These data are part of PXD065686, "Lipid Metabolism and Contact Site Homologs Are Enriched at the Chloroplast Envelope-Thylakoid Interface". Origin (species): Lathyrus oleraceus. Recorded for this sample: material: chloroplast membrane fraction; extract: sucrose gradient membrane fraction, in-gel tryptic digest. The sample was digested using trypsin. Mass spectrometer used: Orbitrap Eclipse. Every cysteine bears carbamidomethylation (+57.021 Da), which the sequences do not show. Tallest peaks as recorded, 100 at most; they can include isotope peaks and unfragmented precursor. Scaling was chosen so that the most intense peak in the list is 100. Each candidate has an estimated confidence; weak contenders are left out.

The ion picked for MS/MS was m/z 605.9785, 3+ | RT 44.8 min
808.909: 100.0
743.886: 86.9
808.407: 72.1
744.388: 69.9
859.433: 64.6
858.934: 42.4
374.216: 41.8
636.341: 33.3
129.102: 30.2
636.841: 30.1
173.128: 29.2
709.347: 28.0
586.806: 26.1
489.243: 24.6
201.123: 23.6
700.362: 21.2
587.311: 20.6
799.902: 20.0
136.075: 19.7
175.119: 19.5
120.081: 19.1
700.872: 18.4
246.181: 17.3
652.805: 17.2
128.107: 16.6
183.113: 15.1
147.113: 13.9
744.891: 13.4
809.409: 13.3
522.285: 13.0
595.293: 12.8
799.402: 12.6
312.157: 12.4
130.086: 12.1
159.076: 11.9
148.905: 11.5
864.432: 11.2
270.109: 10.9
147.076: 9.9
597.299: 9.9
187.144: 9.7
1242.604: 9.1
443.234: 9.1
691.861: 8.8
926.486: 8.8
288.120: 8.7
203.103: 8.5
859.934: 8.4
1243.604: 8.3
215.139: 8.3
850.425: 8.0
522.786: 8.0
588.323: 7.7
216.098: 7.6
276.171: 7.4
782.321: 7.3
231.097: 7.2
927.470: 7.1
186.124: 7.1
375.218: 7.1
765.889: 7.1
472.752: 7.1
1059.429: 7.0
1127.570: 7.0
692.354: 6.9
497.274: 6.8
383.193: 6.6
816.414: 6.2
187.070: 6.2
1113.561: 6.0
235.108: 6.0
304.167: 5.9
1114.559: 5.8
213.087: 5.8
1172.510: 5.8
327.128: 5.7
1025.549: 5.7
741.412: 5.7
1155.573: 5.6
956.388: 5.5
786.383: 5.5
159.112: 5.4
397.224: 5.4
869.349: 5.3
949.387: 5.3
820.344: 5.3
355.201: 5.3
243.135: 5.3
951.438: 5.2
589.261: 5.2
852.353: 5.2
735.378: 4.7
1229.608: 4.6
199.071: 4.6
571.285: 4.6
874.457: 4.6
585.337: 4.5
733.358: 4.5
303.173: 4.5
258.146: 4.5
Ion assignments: 159.08 = int(N[+0.9840]A-CO) | 173.13 = a2 | 175.12 = y1 | 183.11 = b2-H2O | 187.07 = int(N[+0.9840]A) | 201.12 = b2 | 203.10 = int(TE-CO) | 213.09 = int(TE-H2O) | 216.10 = int(SQ) | 231.10 = int(TE) | 312.16 = b3-H2O | 374.22 = y3 | 375.22 = y3 13C | 472.75 = y8²⁺ | 489.24 = y4 | 522.29 = y9²⁺ | 522.79 = y9²⁺ 13C | 586.81 = y10²⁺ | 587.31 = y10²⁺ 13C | 636.34 = y11²⁺ | 636.84 = y11²⁺ 13C | 691.86 = y12-NH3²⁺ | 700.36 = y12²⁺ | 735.38 = y13-NH3²⁺ | 743.89 = y13²⁺ | 744.39 = y13²⁺ 13C | 744.89 = y13²⁺ 13C2 | 799.40 = y14-H2O²⁺ | 799.90 = y14-NH3²⁺ | 808.41 = y14²⁺ | 808.91 = y14²⁺ 13C | 809.41 = y14²⁺ 13C2 | 850.43 = y15-NH3²⁺ | 858.93 = y15²⁺ | 859.43 = y15²⁺ 13C | 859.93 = y15²⁺ 13C2 | 926.49 = y8-H2O | 927.47 = y8-NH3 | 1025.55 = y9-H2O | 1155.57 = y10-NH3
Interpretation: VTESQVEVAIRDN[+0.9840]AQR [95%]
Chemical formula: C74H126N24O29; Share of listed intensity explained: 64%; Cleavages seen: 11 of 15; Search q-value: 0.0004; Neutral mass: 1814.914 Da; Stretches of unproven order: A9-D12, A14-Q15